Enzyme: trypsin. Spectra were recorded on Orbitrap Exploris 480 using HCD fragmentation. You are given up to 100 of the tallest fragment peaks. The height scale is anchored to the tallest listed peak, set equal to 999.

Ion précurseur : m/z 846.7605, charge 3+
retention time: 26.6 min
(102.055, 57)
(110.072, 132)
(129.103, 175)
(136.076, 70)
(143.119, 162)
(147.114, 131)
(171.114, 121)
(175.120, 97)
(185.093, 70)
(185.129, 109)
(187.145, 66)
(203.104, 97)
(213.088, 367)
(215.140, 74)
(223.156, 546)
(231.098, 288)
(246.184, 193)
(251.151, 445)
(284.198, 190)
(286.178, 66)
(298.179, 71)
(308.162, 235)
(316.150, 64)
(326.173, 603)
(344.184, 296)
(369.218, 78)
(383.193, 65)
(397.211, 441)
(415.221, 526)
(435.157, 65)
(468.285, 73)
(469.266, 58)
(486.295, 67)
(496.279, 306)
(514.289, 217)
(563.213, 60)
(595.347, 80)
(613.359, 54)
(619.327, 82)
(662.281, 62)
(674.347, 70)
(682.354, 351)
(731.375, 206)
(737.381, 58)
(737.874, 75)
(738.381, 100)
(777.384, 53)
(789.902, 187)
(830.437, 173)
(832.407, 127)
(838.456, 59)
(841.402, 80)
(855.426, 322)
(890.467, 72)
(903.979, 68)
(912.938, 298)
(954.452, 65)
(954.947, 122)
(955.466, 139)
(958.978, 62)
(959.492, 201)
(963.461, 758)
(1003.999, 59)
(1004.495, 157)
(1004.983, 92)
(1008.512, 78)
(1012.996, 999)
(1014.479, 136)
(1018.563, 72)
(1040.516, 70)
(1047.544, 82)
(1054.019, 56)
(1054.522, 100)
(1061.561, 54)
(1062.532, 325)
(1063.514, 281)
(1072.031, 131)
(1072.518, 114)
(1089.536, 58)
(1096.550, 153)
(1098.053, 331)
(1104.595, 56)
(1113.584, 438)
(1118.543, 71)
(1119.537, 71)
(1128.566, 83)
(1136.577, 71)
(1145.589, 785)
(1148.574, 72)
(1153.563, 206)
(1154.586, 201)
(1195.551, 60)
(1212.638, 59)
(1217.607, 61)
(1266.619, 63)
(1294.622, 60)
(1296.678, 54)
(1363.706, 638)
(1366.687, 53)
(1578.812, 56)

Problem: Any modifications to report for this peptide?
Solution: Modifications to report: none.

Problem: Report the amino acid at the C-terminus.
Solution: Lysine [K].

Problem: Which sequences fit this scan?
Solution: ETIAVVTDMSQPLGHEVGNANEVK
Certainty: confident, 99%
Competing matches: n/a

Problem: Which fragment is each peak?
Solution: 102.06 is a1, 110.07 is imm. H, 129.10 is y1-H2O, 143.12 is int AV-CO, 147.11 is y1, 171.11 is int AV, 185.13 is int IA, 187.15 is int TI-CO, 203.10 is a2, 213.09 is b2-H2O, 215.14 is int TI, 231.10 is b2, 246.18 is y2, 284.20 is int IAV, 286.18 is int TIA, 316.15 is int VTD, 326.17 is b3-H2O, 344.18 is b3, 397.21 is b4-H2O, 415.22 is b4, 435.16 is int TDMS, 486.30 is a5, 496.28 is b5-H2O, 514.29 is b5, 595.35 is b6-H2O, 613.36 is b6, 674.35 is y6, 682.35 is y13++, 731.38 is y7, 737.38 is y14-H2O++, 737.87 is y14-NH3++, 738.38 is y14-NH3++ 13C, 789.90 is y15++, 830.44 is y8, 855.43 is y16++, 912.94 is y17++, 954.45 is y18-H2O++, 954.95 is y18-NH3++, 959.49 is y9, 963.46 is y18++, 1004.00 is y19-H2O++, 1004.50 is y19-NH3++, 1013.00 is y19++, 1054.02 is y20-NH3++, 1054.52 is y20-NH3++ 13C, 1062.53 is y20++, 1089.54 is y21-NH3++, 1096.55 is y10, 1098.05 is y21++, 1145.59 is y22-H2O++, 1153.56 is y11, 1154.59 is y22++, 1363.71 is y13, 1578.81 is y15

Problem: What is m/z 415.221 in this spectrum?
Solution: What appears at m/z 415.221 is b4, namely the first 4 residues (ETIA), charge 1+.

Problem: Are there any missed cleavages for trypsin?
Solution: No.

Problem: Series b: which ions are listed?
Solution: b2, b3, b4, b5 and b6.